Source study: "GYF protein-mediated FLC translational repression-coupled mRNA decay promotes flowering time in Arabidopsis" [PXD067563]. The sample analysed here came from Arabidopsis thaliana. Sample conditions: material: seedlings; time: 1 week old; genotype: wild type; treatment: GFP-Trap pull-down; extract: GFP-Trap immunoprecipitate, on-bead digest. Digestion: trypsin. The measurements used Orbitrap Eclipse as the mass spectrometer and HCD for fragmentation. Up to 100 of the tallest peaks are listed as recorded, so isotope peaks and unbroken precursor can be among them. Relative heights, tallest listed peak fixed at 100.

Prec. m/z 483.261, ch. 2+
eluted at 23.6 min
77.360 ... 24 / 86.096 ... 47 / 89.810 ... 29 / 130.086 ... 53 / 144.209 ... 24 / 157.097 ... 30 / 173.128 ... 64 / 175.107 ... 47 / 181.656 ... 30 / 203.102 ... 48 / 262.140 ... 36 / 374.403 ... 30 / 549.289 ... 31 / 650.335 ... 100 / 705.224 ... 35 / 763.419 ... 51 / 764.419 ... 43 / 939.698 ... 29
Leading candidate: TTLTSSLDK
Match confidence: 99%
Modified residues: none
Formula: C40H72N10O17
Intensity explained: 61%
Cleavages seen: 4 of 8
Fragment matches: imm(L/I) = 86.096; y1-NH3 = 130.086; a2 = 175.107; b2 = 203.102; y2 = 262.140; y5 = 549.289; y6 = 650.335; y7 = 763.419; y7 isotope = 764.419